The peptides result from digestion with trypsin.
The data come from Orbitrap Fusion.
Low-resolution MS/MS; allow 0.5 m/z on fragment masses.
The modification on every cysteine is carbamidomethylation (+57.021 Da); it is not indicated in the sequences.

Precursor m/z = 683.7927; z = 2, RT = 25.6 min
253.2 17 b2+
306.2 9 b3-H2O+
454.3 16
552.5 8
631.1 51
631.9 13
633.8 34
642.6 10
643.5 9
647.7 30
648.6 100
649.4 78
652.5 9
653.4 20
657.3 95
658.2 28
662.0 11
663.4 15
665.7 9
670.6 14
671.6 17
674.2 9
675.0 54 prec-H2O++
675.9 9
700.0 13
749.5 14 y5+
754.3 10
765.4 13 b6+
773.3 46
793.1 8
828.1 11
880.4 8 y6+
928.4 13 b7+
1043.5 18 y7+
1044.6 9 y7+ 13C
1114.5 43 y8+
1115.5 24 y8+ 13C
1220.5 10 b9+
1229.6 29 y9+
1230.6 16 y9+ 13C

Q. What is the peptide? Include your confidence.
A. HDAYMFYYEK, 99%

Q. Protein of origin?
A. FGGY-family carbohydrate kinase (PTZ04_09380, A0ABT5USJ1), residues 485 to 494; the same sequence is also encoded elsewhere (other genes: 2).

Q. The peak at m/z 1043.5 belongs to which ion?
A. m/z: 1043.5 | Ion: y7+ | Description: the last 7 residues (YMFYYEK), charge 1+